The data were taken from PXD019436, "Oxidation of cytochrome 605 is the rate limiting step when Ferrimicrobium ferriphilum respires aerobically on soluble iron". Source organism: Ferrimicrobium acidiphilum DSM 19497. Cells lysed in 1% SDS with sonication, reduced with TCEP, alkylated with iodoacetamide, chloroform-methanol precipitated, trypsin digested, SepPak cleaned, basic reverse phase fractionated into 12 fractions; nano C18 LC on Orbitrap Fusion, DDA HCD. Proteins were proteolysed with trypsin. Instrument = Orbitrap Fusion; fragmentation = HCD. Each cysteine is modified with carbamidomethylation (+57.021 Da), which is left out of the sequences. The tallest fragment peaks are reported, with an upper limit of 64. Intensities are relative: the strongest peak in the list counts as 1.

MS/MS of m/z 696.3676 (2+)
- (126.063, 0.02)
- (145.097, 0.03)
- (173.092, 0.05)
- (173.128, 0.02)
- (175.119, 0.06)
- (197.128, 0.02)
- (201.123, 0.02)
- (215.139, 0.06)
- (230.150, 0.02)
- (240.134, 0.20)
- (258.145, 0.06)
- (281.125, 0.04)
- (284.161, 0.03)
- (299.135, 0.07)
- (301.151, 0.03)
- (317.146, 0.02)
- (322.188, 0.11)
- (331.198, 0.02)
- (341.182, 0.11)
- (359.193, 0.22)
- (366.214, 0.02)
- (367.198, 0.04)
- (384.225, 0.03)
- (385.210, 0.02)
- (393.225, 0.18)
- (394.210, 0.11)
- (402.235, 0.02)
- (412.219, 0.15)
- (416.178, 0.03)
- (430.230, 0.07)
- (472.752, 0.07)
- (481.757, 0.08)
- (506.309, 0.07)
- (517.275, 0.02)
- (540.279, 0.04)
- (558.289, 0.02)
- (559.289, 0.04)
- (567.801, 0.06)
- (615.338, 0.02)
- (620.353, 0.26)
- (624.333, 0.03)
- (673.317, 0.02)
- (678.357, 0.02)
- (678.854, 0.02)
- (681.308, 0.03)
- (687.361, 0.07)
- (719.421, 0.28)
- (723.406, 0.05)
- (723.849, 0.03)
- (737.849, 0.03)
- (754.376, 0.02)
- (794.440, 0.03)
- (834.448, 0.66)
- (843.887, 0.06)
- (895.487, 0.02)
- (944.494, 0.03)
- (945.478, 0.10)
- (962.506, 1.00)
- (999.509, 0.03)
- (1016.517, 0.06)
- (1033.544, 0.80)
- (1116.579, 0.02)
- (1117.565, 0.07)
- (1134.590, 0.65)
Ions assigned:
  962.506 y8
  1033.544 y9
  834.448 y7
  1134.590 y10
  719.421 y6
  620.353 y5
  359.193 b4
  240.134 b3-H2O
  393.225 y3
  412.219 b5-H2O
  322.188 y2
  341.182 b4-H2O
  945.478 y8-NH3
  481.757 y8++
  506.309 y4
  430.230 b5
  687.361 precursor-H2O++
  472.752 y8-H2O++
  1117.565 y10-NH3
  567.801 y10++
  175.119 y1
  215.139 int IT
  1016.517 y9-NH3
  258.145 b3
  173.092 int TA
  559.289 y10-NH3++
  540.279 b6-H2O
  944.494 y8-H2O
  999.509 b10
  145.097 int TA-CO
  301.151 int TAQ
  416.178 int TAQD
  517.275 y9++
  197.128 int IT-H2O
  402.235 a5
  173.128 int SI-CO
  673.317 b7
  1116.579 y10-H2O
  230.150 a3
  558.289 b6
  331.198 a4
  615.338 y11-H2O++
  201.123 int SI
  754.376 b8-H2O
Top candidate: GSITAQDVNLAFR
Probability correct: 99%
Runners-up: -
Error: +0.1 ppm | Bonds covered: 10 of 12 | Protein match: Glyceraldehyde-3-phosphate dehydrogenase 2 (gap2, A0A0D8FX59) | Residues: 251-263 | Species: Ferrimicrobium acidiphilum | Measured neutral mass: 1390.721 Da